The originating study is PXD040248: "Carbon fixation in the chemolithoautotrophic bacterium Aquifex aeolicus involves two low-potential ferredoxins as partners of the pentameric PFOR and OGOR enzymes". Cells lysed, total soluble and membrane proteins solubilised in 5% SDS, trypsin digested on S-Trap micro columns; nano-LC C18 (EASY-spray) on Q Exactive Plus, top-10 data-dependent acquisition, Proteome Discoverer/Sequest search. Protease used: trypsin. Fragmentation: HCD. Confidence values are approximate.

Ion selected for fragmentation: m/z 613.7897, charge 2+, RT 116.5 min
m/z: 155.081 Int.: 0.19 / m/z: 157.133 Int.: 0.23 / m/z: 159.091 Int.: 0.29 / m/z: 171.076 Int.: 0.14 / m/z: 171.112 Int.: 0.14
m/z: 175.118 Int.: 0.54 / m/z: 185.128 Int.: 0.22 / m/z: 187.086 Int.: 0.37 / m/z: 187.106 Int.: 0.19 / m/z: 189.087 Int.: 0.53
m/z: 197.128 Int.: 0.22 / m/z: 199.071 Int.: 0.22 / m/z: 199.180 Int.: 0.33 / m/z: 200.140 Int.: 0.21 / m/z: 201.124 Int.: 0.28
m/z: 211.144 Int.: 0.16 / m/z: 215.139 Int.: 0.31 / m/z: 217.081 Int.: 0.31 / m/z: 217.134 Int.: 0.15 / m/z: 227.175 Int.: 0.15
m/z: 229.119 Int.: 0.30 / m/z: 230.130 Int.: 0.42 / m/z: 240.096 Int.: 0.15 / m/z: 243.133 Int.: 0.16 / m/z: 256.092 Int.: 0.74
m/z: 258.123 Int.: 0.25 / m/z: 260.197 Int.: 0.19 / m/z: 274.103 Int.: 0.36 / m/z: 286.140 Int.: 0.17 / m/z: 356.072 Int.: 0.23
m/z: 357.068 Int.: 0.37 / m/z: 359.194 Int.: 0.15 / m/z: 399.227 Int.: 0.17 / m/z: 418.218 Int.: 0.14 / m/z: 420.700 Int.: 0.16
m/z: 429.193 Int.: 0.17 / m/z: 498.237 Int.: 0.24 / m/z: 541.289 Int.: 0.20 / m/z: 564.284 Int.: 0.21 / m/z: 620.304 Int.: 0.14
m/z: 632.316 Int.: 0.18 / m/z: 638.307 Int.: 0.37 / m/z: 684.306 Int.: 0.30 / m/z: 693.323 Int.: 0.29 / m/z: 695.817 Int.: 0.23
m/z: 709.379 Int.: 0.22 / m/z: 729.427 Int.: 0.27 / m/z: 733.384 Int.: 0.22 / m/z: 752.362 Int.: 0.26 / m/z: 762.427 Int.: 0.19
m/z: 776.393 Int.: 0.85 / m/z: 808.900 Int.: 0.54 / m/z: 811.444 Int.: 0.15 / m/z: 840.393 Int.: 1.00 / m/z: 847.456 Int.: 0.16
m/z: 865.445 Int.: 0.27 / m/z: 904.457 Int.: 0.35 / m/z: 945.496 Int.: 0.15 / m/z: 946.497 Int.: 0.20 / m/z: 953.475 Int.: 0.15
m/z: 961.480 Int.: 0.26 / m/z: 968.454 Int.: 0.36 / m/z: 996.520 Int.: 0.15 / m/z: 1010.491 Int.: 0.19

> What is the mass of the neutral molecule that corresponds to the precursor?
Computed: 1225.565 Da. Method: (m/z − 1.00728) × 2.

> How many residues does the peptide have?
10 residues.

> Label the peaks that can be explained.
  175.118 y(1)
  564.284 y(4)
  693.323 y(5)
  840.393 y(6)
  420.700 y(6) 2+
  953.475 y(7)
  1010.491 y(8)
  217.081 b(2)
  274.103 b(3)
  776.393 y(6)-CH4SO
  946.497 y(8)-CH4SO
  199.071 b(2)-H2O
  256.092 b(3)-H2O
  189.087 a(2)

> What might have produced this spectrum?
DTGIFEM(ox)LER
How sure: very strong

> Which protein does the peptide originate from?
4Fe-4S ferredoxin-type domain-containing protein (aq_391, O66712), residues 209 to 218.

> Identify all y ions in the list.
y1, y4, y5, y6, y7 and y8.

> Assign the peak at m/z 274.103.
The signal at m/z 274.103 corresponds to b(3), namely the first 3 residues (DTG), charge 1+.